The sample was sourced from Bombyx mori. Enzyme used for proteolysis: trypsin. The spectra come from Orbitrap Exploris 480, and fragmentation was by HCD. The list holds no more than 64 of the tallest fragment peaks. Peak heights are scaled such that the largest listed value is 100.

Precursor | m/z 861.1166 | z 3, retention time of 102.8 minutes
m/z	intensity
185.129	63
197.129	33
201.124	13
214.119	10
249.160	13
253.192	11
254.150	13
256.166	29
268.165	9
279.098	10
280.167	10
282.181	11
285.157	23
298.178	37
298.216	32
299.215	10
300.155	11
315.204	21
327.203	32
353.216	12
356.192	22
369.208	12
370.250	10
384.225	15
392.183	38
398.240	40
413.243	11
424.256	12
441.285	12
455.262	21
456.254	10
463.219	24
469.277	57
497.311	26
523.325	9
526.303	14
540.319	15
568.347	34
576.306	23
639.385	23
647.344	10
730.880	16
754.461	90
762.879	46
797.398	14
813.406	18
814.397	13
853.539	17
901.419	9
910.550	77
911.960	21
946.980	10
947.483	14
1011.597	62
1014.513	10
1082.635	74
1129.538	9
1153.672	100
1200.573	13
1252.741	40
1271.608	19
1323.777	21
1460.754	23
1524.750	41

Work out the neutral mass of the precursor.
Take the m/z, subtract 1.00728, multiply what remains by 3, and you get 2580.328 Da.

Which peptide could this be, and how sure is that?
1. LALYDIAPVTPGVAADLSHM[Oxidation]NTPAK, secure, 99%

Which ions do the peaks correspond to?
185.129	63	b2
197.129	33	?
201.124	13	y2-NH3
214.119	10	?
249.160	13	?
253.192	11	?
254.150	13	PGV internal
256.166	29	?
268.165	9	APV internal
279.098	10	?
280.167	10	?
282.181	11	IAP internal
285.157	23	?
298.178	37	y3-NH3
298.216	32	b3
299.215	10	?
300.155	11	DIA internal
315.204	21	y3
327.203	32	?
353.216	12	?
356.192	22	?
369.208	12	?
370.250	10	?
384.225	15	?
392.183	38	LYD internal
398.240	40	y4-H2O
413.243	11	?
424.256	12	?
441.285	12	?
455.262	21	?
456.254	10	?
463.219	24	ALYD internal
469.277	57	?
497.311	26	?
523.325	9	?
526.303	14	?
540.319	15	?
568.347	34	?
576.306	23	b5
639.385	23	?
647.344	10	?
730.880	16	y15-CH4SO++
754.461	90	?
762.879	46	y15++
797.398	14	?
813.406	18	y16++
814.397	13	y7
853.539	17	?
901.419	9	y8
910.550	77	?
911.960	21	?
946.980	10	y19++
947.483	14	y19++ 13C
1011.597	62	?
1014.513	10	y9
1082.635	74	?
1129.538	9	y10
1153.672	100	?
1200.573	13	y11
1252.741	40	?
1271.608	19	y12
1323.777	21	?
1460.754	23	y15-CH4SO
1524.750	41	y15
Further peaks fit a co-eluting peptide: AALAAAVAATGVPALVQAR, charge 2, m/z 861.01; its peaks: b3 (256.166) | b4 (327.203) | b6 (469.277) | b7 (568.347) | b8 (639.385) | y7 (754.461) | y9 (910.550) | y10 (1011.597) | y11 (1082.635) | y12 (1153.672) | y13 (1252.741) | y14 (1323.777)